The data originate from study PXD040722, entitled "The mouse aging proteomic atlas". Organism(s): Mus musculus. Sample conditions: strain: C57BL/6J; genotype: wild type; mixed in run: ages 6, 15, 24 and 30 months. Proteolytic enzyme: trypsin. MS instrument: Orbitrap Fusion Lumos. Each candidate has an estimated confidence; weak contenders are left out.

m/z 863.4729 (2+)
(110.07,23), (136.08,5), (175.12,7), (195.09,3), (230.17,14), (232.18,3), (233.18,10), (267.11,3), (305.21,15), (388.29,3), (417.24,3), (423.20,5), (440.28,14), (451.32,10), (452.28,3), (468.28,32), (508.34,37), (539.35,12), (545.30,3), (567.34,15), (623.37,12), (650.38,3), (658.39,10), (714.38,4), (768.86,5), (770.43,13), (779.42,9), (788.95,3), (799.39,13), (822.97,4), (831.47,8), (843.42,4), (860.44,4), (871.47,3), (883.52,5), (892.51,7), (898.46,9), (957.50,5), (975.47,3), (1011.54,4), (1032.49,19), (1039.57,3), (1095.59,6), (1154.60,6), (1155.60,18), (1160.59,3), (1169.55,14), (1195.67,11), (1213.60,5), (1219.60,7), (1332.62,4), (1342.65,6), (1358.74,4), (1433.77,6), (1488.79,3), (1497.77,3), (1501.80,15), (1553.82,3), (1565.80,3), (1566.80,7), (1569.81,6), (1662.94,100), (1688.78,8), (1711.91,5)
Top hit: [TMTpro]-YVM[Oxidation]ELFDGK[TMTpro]
ID confidence: confident
PTMs: a TMTpro tag on the N-terminus, oxidation on M3 and a TMTpro tag on K9 | Molecular formula: C67[13C]14H126N12[15N]4O22S | Cleavages seen: 8 of 8 | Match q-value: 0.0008 | Measured neutral mass: 1724.931 Da
Interpreted peaks: 136.08 = Imm-Y, 305.21 = cleaved tag, 440.28 = a(1), 451.32 = y(1), 468.28 = b(1), 508.34 = y(2), 539.35 = a(2), 567.34 = b(2), 623.37 = y(3), 650.38 = b(3)-CH4SO, 714.38 = b(3), 770.43 = y(4), 779.42 = b(4)-CH4SO, 831.47 = precursor-CH4SO^2, 843.42 = b(4), 883.52 = y(5), 892.51 = b(5)-CH4SO, 1039.57 = b(6)-CH4SO, 1095.59 = y(7)-CH4SO, 1154.60 = b(7)-CH4SO